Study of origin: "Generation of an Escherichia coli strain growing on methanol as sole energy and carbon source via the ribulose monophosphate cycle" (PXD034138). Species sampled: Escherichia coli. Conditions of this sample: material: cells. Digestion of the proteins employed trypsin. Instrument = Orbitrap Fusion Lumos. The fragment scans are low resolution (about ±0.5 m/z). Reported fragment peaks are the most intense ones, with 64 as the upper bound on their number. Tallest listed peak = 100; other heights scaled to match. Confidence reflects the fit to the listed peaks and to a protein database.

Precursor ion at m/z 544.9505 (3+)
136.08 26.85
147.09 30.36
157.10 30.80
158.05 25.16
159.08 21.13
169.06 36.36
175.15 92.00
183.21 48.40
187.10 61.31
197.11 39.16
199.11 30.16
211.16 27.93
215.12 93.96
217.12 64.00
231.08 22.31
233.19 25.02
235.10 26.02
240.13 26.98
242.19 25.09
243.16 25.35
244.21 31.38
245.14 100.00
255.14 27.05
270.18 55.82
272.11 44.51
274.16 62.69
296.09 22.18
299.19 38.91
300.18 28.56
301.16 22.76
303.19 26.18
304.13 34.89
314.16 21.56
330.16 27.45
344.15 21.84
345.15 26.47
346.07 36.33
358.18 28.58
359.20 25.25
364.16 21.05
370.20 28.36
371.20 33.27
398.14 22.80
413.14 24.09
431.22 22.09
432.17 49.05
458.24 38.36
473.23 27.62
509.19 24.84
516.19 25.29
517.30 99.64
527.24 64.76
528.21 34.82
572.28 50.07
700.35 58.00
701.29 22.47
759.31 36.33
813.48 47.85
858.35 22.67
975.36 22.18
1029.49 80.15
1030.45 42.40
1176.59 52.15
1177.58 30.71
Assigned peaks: y1 +R (175.15) | y2 +P (272.11) | y3 +W (458.24) | y4 +N (572.28) | y5 +K (700.35) | y6 +L (813.48) | y8 +SE (1029.49) | y9 +F (1176.59) | b2 +VD (215.12) | b3 +E (344.15) | b6^2 +LFS (346.07) | y1-18 (157.10) | y2-17 (255.14) | b2-18 (197.11) | a2 (187.10) | imm W (159.08) | y5 M+1 (701.29) | y8 M+1 (1030.45) | y9 M+1 (1177.58)
Possible peptides: {"VDELFSELKNWPR": "firm"}
Mods: none
Theoretical neutral mass: 1631.8308 Da
Error: -0.7 ppm
Backbone bonds with an ion: 11 of 12
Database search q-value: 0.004
From protein: Transcription-repair-coupling factor (mfd, P30958)
Location: 324-336
Organism: Escherichia coli
Neutral mass: 1631.830 Da